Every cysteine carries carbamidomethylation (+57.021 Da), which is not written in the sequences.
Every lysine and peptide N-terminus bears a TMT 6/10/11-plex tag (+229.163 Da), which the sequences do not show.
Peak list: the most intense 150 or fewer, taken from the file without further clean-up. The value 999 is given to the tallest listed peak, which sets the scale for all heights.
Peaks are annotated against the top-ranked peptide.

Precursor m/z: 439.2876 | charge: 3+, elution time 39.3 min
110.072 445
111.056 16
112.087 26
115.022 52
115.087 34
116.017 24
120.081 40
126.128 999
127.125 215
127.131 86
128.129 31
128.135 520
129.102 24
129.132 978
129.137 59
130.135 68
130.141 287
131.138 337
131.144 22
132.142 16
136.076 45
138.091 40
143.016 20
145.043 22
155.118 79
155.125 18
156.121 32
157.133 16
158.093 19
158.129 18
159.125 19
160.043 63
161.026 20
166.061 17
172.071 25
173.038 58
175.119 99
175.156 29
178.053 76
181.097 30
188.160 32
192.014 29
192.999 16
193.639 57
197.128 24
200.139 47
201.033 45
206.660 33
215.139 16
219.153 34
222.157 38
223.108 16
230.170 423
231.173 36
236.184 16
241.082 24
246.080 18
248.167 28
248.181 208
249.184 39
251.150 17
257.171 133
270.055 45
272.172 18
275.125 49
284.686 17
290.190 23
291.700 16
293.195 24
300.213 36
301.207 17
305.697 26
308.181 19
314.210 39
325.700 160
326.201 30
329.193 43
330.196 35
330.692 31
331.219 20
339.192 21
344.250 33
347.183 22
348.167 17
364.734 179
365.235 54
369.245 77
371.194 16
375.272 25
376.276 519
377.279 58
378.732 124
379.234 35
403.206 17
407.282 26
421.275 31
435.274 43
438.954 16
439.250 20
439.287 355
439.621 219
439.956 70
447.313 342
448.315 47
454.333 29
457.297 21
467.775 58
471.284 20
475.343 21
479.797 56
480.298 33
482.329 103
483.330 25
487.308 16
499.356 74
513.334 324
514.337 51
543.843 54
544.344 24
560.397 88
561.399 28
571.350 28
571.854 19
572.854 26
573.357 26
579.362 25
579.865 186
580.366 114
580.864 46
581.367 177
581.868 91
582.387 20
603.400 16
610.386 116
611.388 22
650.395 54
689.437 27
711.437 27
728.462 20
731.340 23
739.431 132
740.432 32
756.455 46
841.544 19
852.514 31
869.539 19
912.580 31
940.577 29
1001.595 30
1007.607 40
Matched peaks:
mz,ion
112.09,imm(R-17)
126.13,tag reporter
127.13,tag reporter
127.13,tag reporter
128.13,tag reporter
128.14,tag reporter
129.13,tag reporter
129.14,tag reporter
130.14,tag reporter
130.14,tag reporter
131.14,tag reporter
131.14,tag reporter
132.14,tag reporter isotope
193.64,b1^2+
230.17,tag ion
231.17,tag ion isotope
305.70,b3-17^2+
314.21,b3^2+
371.19,int LQE
376.28,y1
377.28,y1 isotope
378.73,b4^2+
379.23,b4^2+ isotope
435.27,b5^2+
439.29,parent^3+
439.62,parent^3+ isotope
439.96,parent^3+ 2nd isotope
447.31,y2
448.32,y2 isotope
482.33,b2-17
483.33,b2-17 isotope
499.36,b2
560.40,y3
561.40,y3 isotope
610.39,b3-17
611.39,b3-17 isotope
689.44,y4
728.46,a4
739.43,b4-17
740.43,b4-17 isotope
756.46,b4
841.54,a5
852.51,b5-17
869.54,b5
912.58,y6-18
940.58,b6
Putative peptide: RLQELAK - near certain
Calculated mass: 1314.8389 Da | Explained intensity: 58% | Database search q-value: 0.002 | Order not fixed by the main ion series: none

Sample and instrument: The peptides result from digestion with trypsin.